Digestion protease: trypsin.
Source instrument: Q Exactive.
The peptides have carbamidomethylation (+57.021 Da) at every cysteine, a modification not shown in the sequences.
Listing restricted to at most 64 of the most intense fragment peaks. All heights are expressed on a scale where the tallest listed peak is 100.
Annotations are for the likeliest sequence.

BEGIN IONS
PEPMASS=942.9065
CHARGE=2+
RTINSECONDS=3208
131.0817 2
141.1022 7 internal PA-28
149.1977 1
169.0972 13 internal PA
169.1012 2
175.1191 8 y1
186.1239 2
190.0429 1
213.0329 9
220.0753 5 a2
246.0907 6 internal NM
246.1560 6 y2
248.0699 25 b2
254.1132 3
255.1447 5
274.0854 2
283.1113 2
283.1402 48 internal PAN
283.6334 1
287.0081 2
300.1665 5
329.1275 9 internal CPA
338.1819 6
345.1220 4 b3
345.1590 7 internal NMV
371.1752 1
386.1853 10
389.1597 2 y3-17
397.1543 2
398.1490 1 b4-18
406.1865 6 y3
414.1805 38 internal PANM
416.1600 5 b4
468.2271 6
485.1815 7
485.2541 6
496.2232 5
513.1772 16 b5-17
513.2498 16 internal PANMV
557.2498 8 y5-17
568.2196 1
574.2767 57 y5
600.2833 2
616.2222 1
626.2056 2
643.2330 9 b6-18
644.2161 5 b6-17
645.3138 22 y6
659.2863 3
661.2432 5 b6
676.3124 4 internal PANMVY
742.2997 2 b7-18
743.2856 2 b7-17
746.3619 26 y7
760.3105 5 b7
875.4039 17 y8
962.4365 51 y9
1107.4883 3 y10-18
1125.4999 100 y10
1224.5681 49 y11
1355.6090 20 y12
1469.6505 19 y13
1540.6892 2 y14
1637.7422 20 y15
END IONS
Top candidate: SCPANMVYSETAPACAR
Estimated probability: 0.99
Alternative assignments: -
Monoisotopic mass: 1883.7964 Da
Intensity explained: 88%
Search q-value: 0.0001
Precursor neutral mass: 1883.798 Da